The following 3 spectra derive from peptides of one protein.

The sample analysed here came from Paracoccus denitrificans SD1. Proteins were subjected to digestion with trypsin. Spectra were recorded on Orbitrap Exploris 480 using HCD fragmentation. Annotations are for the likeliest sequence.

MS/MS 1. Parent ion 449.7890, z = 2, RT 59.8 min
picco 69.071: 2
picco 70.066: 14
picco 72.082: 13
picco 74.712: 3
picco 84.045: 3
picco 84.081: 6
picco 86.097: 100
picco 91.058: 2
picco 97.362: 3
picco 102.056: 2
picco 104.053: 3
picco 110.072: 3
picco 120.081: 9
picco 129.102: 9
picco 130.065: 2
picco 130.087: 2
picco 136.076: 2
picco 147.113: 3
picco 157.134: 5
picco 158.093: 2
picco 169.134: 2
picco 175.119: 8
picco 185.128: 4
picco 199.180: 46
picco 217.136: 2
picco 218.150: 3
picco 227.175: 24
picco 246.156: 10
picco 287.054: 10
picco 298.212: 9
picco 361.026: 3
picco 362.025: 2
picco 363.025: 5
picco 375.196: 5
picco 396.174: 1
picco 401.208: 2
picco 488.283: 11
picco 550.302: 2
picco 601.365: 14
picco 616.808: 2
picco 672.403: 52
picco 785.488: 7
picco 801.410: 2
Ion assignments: {"imm(E-H2O)": 84.045, "imm(L/I)": 86.097, "imm(E)": 102.056, "internal-LA-CO": 157.134, "y1-NH3": 158.093, "y1": 175.119, "internal-LA": 185.128, "a2": 199.180, "b2": 227.175, "y2": 246.156, "b3": 298.212, "y3": 375.196, "y4": 488.283, "y5": 601.365, "y6": 672.403, "y7": 785.488}
Putative IDs:
1. LLALIEAR | confident, 99%

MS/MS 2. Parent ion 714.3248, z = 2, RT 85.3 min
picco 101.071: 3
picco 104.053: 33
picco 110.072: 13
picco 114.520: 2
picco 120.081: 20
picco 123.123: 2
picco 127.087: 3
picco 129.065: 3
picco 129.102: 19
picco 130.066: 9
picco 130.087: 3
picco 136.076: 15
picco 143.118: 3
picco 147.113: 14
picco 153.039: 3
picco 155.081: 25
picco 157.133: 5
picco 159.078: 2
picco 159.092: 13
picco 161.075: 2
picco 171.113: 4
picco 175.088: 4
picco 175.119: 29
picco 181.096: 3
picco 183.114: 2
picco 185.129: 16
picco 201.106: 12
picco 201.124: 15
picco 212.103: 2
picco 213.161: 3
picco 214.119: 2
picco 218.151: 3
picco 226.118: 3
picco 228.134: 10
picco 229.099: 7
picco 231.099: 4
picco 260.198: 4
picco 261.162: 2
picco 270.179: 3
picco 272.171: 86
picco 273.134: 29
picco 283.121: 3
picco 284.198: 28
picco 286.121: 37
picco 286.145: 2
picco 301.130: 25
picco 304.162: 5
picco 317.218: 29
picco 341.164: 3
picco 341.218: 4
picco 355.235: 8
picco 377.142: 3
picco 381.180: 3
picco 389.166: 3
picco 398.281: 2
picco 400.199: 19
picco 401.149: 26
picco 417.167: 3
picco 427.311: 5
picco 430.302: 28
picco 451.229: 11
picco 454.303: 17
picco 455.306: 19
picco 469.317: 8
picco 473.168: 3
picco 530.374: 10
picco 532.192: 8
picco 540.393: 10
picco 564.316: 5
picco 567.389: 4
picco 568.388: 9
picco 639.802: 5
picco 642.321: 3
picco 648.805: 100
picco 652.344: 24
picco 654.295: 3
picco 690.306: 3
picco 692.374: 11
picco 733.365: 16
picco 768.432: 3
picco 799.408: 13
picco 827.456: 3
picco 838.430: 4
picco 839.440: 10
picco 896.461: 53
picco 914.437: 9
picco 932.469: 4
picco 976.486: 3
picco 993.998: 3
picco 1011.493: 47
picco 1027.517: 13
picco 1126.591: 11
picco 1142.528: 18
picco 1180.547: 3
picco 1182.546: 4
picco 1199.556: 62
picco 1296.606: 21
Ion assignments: {"imm(Q)": 101.071, "imm(M)": 104.053, "imm(F)": 120.081, "internal-PG-CO": 127.087, "internal-PG": 155.081, "y1": 175.119, "a2": 201.106, "b2": 229.099, "internal-LF": 261.162, "b3": 286.121, "y2": 304.162, "a4": 389.166, "internal-PGMD": 401.149, "b4": 417.167, "y3": 451.229, "b5": 532.192, "y4": 564.316, "y11-H2O++": 639.802, "y11++": 648.805, "y5": 692.374, "y6": 839.440, "y7": 896.461, "y8": 1011.493, "y9": 1142.528, "y10": 1199.556, "y11": 1296.606}
Putative IDs:
1. MPGMDGFQLFER | confident, 99%

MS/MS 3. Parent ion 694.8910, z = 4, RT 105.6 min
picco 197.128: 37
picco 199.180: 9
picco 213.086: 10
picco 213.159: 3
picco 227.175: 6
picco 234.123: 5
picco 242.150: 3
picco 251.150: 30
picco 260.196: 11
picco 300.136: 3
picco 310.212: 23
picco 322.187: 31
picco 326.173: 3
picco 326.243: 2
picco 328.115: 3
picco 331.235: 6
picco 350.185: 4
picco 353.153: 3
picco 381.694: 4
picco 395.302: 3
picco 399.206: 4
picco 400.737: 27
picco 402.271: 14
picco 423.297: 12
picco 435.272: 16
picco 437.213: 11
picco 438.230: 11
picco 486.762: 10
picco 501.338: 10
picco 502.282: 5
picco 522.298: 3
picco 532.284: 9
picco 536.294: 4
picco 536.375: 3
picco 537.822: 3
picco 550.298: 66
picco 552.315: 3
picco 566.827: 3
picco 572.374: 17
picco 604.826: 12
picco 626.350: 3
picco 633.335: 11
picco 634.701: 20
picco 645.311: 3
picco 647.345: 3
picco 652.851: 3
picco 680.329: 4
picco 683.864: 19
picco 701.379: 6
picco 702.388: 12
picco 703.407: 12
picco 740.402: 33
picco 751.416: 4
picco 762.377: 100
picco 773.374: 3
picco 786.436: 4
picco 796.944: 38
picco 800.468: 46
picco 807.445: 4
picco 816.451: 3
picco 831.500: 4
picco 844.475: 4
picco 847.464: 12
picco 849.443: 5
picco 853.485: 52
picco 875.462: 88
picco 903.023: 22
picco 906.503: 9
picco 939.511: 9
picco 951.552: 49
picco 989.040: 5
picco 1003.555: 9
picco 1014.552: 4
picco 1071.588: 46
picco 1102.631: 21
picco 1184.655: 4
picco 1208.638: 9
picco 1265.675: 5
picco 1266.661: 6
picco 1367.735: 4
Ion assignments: {"internal-PV": 197.128, "internal-IL-CO": 199.180, "internal-DP": 213.086, "internal-VI": 213.159, "internal-IL": 227.175, "internal-AVA": 242.150, "b2": 251.150, "y2": 260.196, "internal-PMA": 300.136, "internal-LPV": 310.212, "b3": 322.187, "internal-LDP": 326.173, "internal-VIL": 326.243, "internal-DPD": 328.115, "y3": 331.235, "b7++": 381.694, "internal-VPMA": 399.206, "y8++": 400.737, "y4": 402.271, "internal-LPVI": 423.297, "b4": 435.272, "internal-HALD": 437.213, "b8++": 438.230, "b9++": 486.762, "y5": 501.338, "b5-H2O": 532.284, "b10++": 536.294, "b5": 550.298, "y6": 572.374, "y12++": 604.826, "y13++": 633.335, "y19+++": 634.701, "b6": 647.345, "y14++": 683.864, "y7": 703.407, "y15++": 740.402, "b7": 762.377, "y16++": 796.944, "y8": 800.468, "b16-H2O++": 844.475, "a8": 847.464, "b16++": 853.485, "b8": 875.462, "y18++": 903.023, "b18++": 939.511, "y19++": 951.552, "b19++": 989.040, "y10": 1014.552, "b10": 1071.588, "b11": 1184.655, "y12": 1208.638, "y13": 1265.675}
Putative IDs:
1. IHALDPDLPVILLTGHGDVPMAVAALK | confident, 99%

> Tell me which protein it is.
Two component, sigma54 specific, transcriptional regulator, Fis family (Pden_4763, A1BBD0).

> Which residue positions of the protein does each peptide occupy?
MPGMDGFQLFER (61-72), IHALDPDLPVILLTGHGDVPMAVAALK (73-99), LLALIEAR (258-265).

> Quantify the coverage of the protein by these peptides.
Sequence coverage is 11% (47 of 446 residues).